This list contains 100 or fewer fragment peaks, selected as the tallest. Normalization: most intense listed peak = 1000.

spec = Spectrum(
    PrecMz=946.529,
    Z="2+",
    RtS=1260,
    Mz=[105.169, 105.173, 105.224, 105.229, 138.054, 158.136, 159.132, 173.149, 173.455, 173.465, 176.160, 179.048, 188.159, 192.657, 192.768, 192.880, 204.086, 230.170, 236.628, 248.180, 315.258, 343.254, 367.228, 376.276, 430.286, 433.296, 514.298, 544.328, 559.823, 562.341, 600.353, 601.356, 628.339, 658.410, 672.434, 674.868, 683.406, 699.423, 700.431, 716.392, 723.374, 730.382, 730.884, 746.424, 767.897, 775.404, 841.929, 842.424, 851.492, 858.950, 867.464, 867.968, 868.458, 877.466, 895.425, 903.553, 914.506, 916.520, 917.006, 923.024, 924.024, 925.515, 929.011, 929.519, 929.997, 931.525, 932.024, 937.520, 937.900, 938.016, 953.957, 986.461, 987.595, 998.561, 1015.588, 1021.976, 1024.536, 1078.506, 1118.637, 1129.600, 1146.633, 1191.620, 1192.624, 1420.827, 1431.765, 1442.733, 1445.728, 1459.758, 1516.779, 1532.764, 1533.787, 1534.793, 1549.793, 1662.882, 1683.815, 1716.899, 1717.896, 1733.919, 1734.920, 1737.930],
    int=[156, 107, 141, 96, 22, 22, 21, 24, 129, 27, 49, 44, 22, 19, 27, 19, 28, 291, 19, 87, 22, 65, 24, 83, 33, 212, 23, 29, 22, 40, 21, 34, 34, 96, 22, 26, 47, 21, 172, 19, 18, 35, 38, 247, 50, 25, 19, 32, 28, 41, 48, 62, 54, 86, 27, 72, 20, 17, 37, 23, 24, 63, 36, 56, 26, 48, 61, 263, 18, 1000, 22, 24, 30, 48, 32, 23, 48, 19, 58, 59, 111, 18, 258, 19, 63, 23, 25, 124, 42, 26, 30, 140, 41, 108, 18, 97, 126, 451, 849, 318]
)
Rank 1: (tmt)-LSNRPAFMPSEGK(tmt) (tentative); or (tmt)-ISNRPAFMPSEGK(tmt) (tentative)
The sequence fits with Ile and with Leu.
Identified fragments (first sequence):
mz,ion
230.170,tag ion
315.258,a1
343.254,b1
376.276,y1
430.286,b2
433.296,y2
544.328,b3
562.341,y3
672.434,a4
674.868,y10++
683.406,b4-NH3
700.431,b4
723.374,y11-NH3++
730.382,b11++
730.884,b11++ iso1
746.424,y5
775.404,y12++
851.492,b6-NH3
877.466,y6
937.520,p-H2O++
938.016,p-NH3++
987.595,a7
998.561,b7-NH3
1015.588,b7
1024.536,y7
1118.637,a8
1129.600,b8-NH3
1146.633,b8
1192.624,y9
1431.765,a11
1442.733,b11-NH3
1459.758,b11
1516.779,b12
1532.764,y12-NH3
1549.793,y12

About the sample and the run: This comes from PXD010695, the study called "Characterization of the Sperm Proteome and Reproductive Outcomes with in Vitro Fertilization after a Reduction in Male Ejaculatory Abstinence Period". The sample analysed here came from Homo sapiens. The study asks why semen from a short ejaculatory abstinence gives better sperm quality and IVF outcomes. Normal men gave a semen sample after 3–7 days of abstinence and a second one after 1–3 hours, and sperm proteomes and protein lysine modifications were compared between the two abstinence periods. Sample conditions: material: sperm from semen; clinical group: normal. The proteins had been digested by trypsin. Spectra from Orbitrap Fusion, fragmentation method HCD.